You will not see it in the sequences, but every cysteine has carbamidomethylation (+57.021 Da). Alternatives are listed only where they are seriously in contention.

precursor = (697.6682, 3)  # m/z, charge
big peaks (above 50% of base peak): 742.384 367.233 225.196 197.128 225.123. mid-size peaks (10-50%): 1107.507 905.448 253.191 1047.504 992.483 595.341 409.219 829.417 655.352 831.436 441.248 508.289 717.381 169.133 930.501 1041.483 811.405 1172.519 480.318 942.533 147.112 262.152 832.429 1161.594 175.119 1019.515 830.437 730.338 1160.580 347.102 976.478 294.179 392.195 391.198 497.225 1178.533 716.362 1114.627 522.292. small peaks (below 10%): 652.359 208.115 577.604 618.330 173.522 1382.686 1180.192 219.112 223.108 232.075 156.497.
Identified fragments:
- y1 +R, 175.12
- y2 +S, 262.15
- y3 +F, 409.22
- y4 +V, 508.29
- y5 +F, 655.35
- y6 +S, 742.38
- y7 +Y, 905.45
- y8 +S, 992.48
- y9 +D, 1107.51
- y10 +A, 1178.53
- b2 +[+26.0157]-LL, 253.19
- b3 +N, 367.23
- b4 +L, 480.32
- b5 +D, 595.34
- b6 +G, 652.36
- y3-NH3, 392.20
- a2, 225.20
- int CA, 232.08
- int CAD, 347.10
Best candidate: [+26.0157]-LLNLDGTCADSYSFVFSR
Certainty: 90%
PTMs: an acetaldehyde adduct on the N-terminus | Mass error: +2.3 ppm | Cleavages seen: 15 of 17 | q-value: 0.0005 | Protein: Retinol-binding protein 4 (RBP4, P02753) | Residues: 140-157 | Observed mass: 2089.983 Da

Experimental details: Sampled organism(s): Homo sapiens. Sample conditions: material: wound fluid; clinical group: fingertip amputation wound; treatment: silicone finger cap. Proteins were subjected to digestion with trypsin. Spectrometer: Q Exactive HF.